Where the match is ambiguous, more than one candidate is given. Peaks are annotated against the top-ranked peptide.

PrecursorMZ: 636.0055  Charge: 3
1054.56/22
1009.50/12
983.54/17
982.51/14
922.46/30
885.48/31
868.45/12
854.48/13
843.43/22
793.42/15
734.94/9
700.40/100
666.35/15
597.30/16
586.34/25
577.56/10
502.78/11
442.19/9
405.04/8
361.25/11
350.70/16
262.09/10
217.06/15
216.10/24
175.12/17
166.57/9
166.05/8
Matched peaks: 175.12 [y1+] | 700.40 [y6+] | 350.70 [y6++] | 885.48 [y8+] | 597.30 [b6+] | 793.42 [b8+] | 922.46 [b9+] | 868.45 [y8-NH3+] | 666.35 [int. PKDPVE]
Leading candidate: AANPKDPVEVGQPSEVLR [0.90]
PTMs: none
Monoisotopic mass: 1904.9956 Da
Intensity explained: 50%
Bond coverage: 6 of 17
Protein: ETS-related transcription factor Elf-1 (Elf1, Q60775)
Protein positions: 352-369
Protein's organism: Mus musculus
Precursor neutral mass: 1904.995 Da

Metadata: Sample species: Mus musculus. For digestion, trypsin was used. Spectra were acquired by HCD fragmentation; the instrument was Orbitrap Exploris 480.